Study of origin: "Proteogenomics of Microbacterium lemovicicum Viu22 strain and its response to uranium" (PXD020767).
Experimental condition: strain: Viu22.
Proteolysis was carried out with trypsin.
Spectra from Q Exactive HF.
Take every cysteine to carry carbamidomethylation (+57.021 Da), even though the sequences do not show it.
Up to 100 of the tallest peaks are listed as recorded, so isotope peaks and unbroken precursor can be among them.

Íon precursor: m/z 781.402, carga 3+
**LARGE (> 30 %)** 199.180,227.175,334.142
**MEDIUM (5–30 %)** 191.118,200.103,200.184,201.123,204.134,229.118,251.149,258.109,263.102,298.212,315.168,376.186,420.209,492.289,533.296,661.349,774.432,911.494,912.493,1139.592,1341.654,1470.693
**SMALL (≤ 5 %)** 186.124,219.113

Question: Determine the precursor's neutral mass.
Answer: Mass (neutral) 2341.184 Da, computed as (m/z − 1.00728) × 3.

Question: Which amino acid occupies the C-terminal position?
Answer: Lysine (K)

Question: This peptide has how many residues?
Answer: 21 residues.

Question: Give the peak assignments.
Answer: 204.13: y2, 420.21: y4, 533.30: y5, 661.35: y6, 774.43: y7, 911.49: y8, 1139.59: y10, 1341.65: y12, 1470.69: y13, 227.18: b2, 298.21: b3, 186.12: y2-H2O, 315.17: y3-H2O, 199.18: a2, 191.12: internal-AF-CO, 200.10: internal-AQ, 201.12: internal-IS, 219.11: internal-AF, 229.12: internal-DL, 251.15: internal-LH, 258.11: internal-QE, 263.10: internal-FD, 334.14: internal-AFD, 376.19: internal-FDL, 492.29: internal-LHLQ, 200.18: a2 M+1, 912.49: y8 M+1

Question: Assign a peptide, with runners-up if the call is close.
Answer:
1) LLAFDLAQESDDLHLQISEGK (confidence 0.99)

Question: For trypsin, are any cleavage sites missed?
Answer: No missed cleavages.